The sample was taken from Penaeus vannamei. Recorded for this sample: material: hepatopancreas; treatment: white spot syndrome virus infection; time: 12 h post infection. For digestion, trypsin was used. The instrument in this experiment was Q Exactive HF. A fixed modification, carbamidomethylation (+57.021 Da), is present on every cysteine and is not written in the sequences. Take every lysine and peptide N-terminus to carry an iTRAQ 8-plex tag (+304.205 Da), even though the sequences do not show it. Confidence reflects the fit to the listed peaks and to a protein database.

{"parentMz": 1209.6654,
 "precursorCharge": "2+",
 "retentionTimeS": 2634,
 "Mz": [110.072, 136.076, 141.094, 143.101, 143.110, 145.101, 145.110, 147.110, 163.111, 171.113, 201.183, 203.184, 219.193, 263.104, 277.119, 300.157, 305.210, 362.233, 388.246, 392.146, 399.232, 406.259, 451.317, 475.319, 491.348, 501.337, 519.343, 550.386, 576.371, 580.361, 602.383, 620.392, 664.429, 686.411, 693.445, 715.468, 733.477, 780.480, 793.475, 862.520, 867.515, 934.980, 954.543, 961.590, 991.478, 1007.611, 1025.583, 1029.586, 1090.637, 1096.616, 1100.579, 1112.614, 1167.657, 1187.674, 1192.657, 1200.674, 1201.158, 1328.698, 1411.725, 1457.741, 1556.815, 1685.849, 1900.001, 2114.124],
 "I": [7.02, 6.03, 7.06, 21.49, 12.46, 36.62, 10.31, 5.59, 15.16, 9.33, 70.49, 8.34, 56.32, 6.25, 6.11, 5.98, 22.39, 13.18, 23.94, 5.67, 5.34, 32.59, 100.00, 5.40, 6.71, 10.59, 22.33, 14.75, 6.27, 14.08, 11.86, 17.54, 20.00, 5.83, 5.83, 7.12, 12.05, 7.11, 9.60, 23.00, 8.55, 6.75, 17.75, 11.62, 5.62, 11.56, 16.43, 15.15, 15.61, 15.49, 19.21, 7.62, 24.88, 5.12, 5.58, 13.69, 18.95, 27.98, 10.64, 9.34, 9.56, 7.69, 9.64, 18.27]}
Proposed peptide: TITLEVEPSDTIENVK plus a sodium ion in place of a proton (+21.982 Da), site not determined [very likely]
Fragment annotation:
y1: 451.317
b1: 406.259
y9: 1328.698
b5: 862.520
whole tag: 305.210
b2: 519.343
y3: 664.429
parent-NH3^2: 1201.158
b3: 620.392
b7: 1090.637
y2: 550.386
parent-H2O^2: 1200.674
b4: 733.477
b3-H2O: 602.383
b6: 961.590
y6: 1007.611
b10: 1411.725
b2-H2O: 501.337
y14: 1900.001
y4: 793.475
y11: 1556.815
y10: 1457.741
y12: 1685.849
b4-H2O: 715.468
a2: 491.348
b8: 1187.674